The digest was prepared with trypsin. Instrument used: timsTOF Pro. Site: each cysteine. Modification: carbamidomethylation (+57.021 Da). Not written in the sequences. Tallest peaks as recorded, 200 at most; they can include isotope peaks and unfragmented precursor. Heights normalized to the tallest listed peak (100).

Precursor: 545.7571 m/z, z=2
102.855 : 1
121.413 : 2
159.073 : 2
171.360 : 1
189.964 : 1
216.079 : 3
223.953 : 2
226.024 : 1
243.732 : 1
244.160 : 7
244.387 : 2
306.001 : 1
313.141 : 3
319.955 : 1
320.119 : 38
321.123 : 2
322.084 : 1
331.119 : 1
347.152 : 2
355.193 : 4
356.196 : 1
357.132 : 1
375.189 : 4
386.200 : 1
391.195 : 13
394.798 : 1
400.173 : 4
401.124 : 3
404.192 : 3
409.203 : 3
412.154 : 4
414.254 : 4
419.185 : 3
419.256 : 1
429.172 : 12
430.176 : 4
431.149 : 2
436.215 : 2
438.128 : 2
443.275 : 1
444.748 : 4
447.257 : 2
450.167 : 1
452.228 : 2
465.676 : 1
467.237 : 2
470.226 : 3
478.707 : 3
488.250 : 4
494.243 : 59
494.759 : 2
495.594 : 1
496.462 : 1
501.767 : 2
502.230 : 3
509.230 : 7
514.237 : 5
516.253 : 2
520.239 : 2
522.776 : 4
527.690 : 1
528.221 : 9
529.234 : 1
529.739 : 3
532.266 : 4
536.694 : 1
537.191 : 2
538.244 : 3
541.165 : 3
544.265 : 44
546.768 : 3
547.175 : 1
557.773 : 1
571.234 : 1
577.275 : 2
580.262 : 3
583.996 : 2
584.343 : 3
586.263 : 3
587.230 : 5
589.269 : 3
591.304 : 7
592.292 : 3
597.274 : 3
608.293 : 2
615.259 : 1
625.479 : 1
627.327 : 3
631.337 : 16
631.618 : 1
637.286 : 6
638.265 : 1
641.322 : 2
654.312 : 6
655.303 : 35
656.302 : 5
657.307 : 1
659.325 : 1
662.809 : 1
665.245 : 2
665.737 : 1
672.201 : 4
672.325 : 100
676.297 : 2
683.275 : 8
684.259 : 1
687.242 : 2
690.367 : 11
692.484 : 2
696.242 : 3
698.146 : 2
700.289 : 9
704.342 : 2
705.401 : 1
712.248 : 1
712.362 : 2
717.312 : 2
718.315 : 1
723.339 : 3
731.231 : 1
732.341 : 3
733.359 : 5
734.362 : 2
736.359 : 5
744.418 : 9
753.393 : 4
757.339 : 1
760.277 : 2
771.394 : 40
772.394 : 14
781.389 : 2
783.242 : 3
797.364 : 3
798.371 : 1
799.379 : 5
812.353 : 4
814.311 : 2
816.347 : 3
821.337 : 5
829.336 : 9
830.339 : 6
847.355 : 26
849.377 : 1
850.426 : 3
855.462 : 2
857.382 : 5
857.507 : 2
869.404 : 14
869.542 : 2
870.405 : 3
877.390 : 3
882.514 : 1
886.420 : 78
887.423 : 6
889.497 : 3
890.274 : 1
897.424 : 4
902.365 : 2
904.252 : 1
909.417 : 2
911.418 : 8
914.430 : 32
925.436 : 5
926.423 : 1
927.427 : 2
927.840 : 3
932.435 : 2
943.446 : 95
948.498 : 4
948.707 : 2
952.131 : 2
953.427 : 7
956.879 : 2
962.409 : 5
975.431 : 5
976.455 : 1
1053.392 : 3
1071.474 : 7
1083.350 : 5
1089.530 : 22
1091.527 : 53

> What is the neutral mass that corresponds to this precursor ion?
1089.500 Da, found by subtracting 1.00728 from the m/z and multiplying the difference by 2.

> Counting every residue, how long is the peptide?
It has 10 residues.

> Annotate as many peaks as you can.
mz,ion
244.160,y2 +PK
672.325,y6
771.394,y7 +V
386.200,y7^2+
886.420,y8 +D
943.446,y9 +G
320.119,b3 +FGD
419.185,b4 +V
847.355,b8
355.193,y3-H2O
470.226,y4-NH3
654.312,y6-H2O
655.303,y6-NH3
753.393,y7-H2O
869.404,y8-NH3
925.436,y9-H2O
926.423,y9-NH3
529.234,b5-H2O
586.263,b6-H2O
587.230,b6-NH3
700.289,b7-H2O
829.336,b8-H2O
391.195,a4
429.172,QGNE internal
321.123,b3 13C
356.196,y3-H2O 13C
430.176,QGNE internal 13C
656.302,y6-NH3 13C
657.307,y6-NH3 13C2
772.394,y7 13C
830.339,b8-H2O 13C
870.405,y8-NH3 13C
887.423,y8 13C

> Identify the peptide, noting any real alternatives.
FGDVQGNEPK
P(correct): 0.99
Other contenders: none close